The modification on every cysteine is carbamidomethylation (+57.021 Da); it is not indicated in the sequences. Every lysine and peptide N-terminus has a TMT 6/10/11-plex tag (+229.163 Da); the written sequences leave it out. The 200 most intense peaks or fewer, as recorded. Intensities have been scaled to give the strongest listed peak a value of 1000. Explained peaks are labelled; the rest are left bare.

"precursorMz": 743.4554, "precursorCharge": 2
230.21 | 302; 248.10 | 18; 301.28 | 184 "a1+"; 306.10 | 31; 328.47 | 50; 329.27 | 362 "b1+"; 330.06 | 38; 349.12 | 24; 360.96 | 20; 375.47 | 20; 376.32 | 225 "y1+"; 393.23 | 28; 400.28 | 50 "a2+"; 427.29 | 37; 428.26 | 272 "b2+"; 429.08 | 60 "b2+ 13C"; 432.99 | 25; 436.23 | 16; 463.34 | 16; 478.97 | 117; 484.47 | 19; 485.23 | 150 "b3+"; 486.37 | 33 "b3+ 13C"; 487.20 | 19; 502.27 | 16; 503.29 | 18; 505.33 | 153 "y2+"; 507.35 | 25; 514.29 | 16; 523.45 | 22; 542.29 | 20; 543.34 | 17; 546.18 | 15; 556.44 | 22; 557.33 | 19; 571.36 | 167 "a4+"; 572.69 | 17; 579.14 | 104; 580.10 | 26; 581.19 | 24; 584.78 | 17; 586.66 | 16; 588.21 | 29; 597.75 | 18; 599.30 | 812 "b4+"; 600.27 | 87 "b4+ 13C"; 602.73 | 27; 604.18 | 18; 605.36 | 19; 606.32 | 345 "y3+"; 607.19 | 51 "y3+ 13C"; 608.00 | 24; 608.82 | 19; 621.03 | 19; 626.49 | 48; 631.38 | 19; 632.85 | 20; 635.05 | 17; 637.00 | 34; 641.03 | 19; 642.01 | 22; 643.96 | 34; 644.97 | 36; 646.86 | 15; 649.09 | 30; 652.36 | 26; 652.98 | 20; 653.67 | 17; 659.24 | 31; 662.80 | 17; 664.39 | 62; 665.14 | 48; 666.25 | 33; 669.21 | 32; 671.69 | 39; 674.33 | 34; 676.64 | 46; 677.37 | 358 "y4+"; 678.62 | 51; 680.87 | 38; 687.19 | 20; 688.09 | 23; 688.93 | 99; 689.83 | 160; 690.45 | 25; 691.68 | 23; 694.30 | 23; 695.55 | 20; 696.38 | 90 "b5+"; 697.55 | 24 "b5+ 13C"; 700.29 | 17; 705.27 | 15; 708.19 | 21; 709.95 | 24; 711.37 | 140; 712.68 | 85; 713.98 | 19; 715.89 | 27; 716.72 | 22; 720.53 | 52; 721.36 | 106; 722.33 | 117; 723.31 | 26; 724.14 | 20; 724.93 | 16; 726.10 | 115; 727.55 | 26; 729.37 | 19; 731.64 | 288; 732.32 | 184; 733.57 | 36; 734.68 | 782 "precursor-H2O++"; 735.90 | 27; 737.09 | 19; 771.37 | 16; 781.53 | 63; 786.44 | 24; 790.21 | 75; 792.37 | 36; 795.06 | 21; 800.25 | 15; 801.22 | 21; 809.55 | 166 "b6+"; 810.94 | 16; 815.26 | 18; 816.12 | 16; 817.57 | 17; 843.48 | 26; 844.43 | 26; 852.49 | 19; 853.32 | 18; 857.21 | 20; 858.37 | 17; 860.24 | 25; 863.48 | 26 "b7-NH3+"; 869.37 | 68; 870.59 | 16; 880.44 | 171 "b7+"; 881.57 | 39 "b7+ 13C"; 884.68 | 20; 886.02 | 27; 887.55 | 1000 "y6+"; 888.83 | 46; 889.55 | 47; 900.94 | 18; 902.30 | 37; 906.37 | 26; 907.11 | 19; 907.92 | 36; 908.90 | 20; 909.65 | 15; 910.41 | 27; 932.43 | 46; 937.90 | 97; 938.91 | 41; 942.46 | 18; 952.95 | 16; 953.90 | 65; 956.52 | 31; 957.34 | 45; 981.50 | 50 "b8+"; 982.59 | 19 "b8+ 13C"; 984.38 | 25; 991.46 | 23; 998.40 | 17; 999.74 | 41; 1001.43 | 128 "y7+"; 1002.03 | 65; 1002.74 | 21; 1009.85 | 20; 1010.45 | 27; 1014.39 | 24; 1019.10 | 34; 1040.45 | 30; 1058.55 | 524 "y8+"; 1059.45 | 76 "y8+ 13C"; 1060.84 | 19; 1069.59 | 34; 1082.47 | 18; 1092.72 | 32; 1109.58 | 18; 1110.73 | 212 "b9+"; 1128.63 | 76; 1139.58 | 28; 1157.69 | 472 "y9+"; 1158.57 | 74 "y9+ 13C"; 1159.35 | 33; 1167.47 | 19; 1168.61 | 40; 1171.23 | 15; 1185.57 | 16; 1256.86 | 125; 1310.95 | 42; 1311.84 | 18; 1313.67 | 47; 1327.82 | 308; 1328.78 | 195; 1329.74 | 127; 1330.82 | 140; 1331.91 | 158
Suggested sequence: VVGNPIATEK (prob. 0.99)
Modified residues: only the fixed ones; Molecular formula: C61[13C]8H118N14[15N]2O19; Bond coverage: 9 of 9; Protein's organism: Paratrimastix pyriformis

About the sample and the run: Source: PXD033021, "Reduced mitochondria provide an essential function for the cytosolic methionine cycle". Taxonomy: Paratrimastix pyriformis. The peptides come from proteins digested with trypsin. MS/MS on Orbitrap Fusion, fragmentation by CID. Fragment m/z values are accurate only to about 0.5.